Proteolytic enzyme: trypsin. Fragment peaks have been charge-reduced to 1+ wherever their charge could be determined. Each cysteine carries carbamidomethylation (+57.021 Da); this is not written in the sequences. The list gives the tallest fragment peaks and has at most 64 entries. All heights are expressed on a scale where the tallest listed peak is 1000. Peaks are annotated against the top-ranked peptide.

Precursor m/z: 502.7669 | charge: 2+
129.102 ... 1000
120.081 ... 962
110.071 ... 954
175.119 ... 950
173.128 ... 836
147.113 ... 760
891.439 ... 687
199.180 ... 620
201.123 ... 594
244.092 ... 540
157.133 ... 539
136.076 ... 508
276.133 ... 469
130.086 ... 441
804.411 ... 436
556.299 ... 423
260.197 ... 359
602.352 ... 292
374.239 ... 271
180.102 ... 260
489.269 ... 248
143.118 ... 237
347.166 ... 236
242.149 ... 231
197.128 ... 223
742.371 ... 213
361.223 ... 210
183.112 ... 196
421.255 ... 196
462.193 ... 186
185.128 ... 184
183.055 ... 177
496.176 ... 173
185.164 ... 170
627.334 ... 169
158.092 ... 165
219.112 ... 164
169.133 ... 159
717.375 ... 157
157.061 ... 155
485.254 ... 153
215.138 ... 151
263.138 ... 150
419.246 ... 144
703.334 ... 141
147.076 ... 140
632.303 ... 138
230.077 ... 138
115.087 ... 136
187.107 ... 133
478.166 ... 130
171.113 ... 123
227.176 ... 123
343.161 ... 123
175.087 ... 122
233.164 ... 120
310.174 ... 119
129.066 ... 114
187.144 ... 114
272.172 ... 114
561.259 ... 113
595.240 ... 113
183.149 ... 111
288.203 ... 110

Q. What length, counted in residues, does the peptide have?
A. 9 residues in total.

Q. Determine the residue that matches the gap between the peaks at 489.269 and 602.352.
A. The spacing comes out at 113.083. That corresponds to leucine or isoleucine (L/I), residue mass 113.084.

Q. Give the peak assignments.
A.
147.113: y1 +K
260.197: y2 +L
374.239: y3 +N
489.269: y4 +D
602.352: y5 +I
717.375: y6 +D
804.411: y7 +S
891.439: y8 +S
201.123: b2 +IS
129.102: y1-H2O
130.086: y1-NH3
183.112: b2-H2O
173.128: a2
343.161: internal-IDN

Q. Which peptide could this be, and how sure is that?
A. ISSDIDNLK
Certainty: 99%

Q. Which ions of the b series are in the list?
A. b2.

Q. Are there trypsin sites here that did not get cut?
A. No site was missed.

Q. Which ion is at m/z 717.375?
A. You are looking at y6 at m/z 717.375, which corresponds to the last 6 residues (DIDNLK), charge 1+.